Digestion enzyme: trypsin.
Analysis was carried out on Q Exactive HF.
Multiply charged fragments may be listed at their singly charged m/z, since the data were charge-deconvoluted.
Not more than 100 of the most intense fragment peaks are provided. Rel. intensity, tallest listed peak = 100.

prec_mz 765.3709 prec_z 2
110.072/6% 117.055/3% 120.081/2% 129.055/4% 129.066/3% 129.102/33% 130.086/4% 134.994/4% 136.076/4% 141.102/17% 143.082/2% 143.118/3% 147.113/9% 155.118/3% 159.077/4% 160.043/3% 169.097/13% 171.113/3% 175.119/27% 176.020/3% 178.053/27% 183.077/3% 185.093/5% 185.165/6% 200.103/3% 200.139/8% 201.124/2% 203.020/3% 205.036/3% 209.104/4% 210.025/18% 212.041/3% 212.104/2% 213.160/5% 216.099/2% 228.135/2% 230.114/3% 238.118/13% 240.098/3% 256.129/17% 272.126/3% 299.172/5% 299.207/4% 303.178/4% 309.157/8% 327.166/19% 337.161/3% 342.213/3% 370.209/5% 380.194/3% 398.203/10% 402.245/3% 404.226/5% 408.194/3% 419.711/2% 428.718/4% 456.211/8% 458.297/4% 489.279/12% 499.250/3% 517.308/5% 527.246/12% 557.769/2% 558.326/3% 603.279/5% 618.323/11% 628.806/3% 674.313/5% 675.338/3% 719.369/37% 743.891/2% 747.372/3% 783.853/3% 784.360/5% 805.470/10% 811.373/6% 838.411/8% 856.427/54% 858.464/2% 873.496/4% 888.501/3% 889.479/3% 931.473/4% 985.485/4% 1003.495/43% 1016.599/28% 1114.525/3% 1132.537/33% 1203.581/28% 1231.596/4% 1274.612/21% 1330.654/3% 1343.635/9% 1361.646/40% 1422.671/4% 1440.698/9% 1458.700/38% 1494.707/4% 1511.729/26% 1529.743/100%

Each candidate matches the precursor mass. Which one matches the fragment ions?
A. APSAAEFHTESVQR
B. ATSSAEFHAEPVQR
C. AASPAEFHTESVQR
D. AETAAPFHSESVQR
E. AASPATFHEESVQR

A, sequence APSAAEFHTESVQR. The counts of b and y ions that match are 21 for A, 4 for B, 19 for C, 6 for D and 14 for E.

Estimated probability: 99%
What each peak is:
* 1529.743 = precursor
* 856.427 = y7
* 1003.495 = y8
* 1361.646 = y12
* 1458.700 = y13
* 719.369 = y6
* 1132.537 = y9
* 1203.581 = y10
* 175.119 = y1
* 1274.612 = y11
* 327.166 = b4
* 141.102 = a2
* 256.129 = b3
* 238.118 = b3-18
* 169.097 = b2
* 489.279 = y4
* 527.246 = b6
* 618.323 = y5
* 398.203 = b5
* 1440.698 = y13-18
* 1343.635 = y12-18
* 838.411 = y7-18
* 309.157 = b4-18
* 456.211 = int(PSAAE)
* 811.373 = b8
* 110.072 = imm H
* 370.209 = a5
* 299.172 = a4
* 603.279 = int(PSAAEF)
* 185.093 = int(PS)
* 674.313 = b7
* 428.718 = y7(2+)
* 303.178 = y2
* 159.077 = int(SA)
* 985.485 = y8-18
* 628.806 = y11-18(2+)
* 499.250 = a6
* 1114.525 = y9-18
* 230.114 = int(SAA)
* 402.245 = y3
* 272.126 = int(AAE)
* 380.194 = b5-18
* 143.082 = int(AA)
* 120.081 = imm F
* 228.135 = a3
* 419.711 = y7-18(2+)
* 212.104 = int(SAA-18)
* 557.769 = y9-18(2+)